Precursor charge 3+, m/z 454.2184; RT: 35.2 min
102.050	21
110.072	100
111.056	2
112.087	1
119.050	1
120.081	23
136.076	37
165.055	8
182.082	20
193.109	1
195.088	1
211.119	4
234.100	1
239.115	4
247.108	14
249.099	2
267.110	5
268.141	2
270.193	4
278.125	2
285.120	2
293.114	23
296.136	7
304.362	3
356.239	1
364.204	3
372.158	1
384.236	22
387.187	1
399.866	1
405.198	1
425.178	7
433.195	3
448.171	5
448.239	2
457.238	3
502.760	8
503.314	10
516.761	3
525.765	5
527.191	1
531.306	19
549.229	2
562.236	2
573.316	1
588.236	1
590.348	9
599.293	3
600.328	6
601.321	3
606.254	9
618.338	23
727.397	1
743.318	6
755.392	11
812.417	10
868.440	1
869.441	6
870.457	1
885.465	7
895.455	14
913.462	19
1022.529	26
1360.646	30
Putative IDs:
- RLNFSHGTHEY (confidence 99%)
Modifications: none | Theoretical neutral mass: 1359.6320 Da | Precursor mass error: +1.0 ppm | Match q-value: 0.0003 | From protein: Pyruvate kinase PKM (PKM, P14618) | Position in protein: 73-83 | Species: Homo sapiens | Neutral mass: 1359.633 Da
Fragment assignments:
182.082: y1
549.229: y4
606.254: y5
743.318: y6
372.158: y6 2+
270.193: b2
384.236: b3
531.306: b4
618.338: b5
755.392: b6
812.417: b7
913.462: b8
457.238: b8 2+
525.765: b9 2+
293.114: y2-H2O
588.236: y5-H2O
600.328: b5-H2O
895.455: b8-H2O
516.761: b9-H2O 2+
356.239: a3
727.397: a6
885.465: a8
1360.646: parent
195.088: int. HG
211.119: int. TH-CO
239.115: int. TH
249.099: int. HE-H2O
267.110: int. HE
278.125: int. HGT-H2O
296.136: int. HGT
425.178: int. GTHE
433.195: int. HGTH
110.072: immonium H
112.087: immonium R-NH3
120.081: immonium F
136.076: immonium Y

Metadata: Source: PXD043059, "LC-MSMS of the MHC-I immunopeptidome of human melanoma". The sample is from Homo sapiens. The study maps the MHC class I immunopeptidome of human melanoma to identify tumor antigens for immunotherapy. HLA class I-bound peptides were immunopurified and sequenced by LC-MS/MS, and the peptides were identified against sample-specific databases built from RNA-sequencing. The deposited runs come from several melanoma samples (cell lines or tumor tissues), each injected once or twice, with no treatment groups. Keep in mind that nobody digested this sample with a protease before measuring it. Run on orbitrap.